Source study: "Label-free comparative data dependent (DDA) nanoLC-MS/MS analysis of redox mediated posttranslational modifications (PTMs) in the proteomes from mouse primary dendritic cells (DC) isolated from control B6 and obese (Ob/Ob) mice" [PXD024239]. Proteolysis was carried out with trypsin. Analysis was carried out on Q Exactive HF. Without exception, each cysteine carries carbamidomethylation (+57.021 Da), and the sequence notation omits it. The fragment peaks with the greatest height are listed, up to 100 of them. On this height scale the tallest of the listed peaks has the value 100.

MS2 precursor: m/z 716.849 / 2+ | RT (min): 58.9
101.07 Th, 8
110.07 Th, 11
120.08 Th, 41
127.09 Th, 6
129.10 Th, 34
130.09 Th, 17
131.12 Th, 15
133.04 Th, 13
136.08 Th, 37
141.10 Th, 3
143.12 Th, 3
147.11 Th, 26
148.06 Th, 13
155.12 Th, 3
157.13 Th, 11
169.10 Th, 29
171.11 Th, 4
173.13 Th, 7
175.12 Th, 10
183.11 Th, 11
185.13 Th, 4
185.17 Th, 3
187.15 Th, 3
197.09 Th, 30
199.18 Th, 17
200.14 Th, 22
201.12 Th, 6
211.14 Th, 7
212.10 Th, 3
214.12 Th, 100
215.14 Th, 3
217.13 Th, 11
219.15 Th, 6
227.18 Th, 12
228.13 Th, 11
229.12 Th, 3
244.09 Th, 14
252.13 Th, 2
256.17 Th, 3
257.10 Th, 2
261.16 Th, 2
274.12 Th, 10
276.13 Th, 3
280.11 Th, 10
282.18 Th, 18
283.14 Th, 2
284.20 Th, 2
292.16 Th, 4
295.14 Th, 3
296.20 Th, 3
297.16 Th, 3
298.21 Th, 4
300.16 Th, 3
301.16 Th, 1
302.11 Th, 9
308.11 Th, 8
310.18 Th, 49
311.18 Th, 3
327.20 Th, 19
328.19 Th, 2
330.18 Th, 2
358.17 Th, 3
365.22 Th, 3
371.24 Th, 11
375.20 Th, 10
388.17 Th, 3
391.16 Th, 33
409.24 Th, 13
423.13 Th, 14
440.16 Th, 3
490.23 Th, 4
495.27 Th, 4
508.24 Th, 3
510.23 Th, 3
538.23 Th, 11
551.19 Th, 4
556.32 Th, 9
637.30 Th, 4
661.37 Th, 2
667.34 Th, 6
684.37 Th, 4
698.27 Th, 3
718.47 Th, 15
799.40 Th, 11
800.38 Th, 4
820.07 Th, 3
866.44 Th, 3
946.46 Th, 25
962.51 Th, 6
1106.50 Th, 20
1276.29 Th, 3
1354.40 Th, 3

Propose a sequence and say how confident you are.
VNLCFDQFVYK, 99%

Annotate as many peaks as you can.
147.11 = y1 | 310.18 = y2 | 409.24 = y3 | 556.32 = y4 | 684.37 = y5 | 799.40 = y6 | 946.46 = y7 | 1106.50 = y8 | 214.12 = b2 | 327.20 = b3 | 129.10 = y1-H2O | 130.09 = y1-NH3 | 292.16 = y2-H2O | 667.34 = y5-NH3 | 197.09 = b2-NH3 | 200.14 = NL-CO internal | 228.13 = NL internal | 244.09 = DQ internal | 274.12 = LC internal | 276.13 = QF internal | 280.11 = CF-CO internal | 308.11 = CF internal | 375.20 = QFV internal | 388.17 = NLC internal | 391.16 = FDQ internal | 423.13 = CFD internal | 490.23 = DQFV internal | 538.23 = FDQF internal | 551.19 = CFDQ internal | 101.07 = imm. Q | 120.08 = imm. F | 133.04 = imm. C(cam) | 136.08 = imm. Y

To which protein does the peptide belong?
Cytoplasmic FMR1-interacting protein 1 (Cyfip1, Q7TMB8), residues 695 to 705; number of other genes with the same peptide: 1.

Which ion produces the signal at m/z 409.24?
m/z: 409.24 | Ion: y3 | Description: the last 3 residues (VYK), charge 1+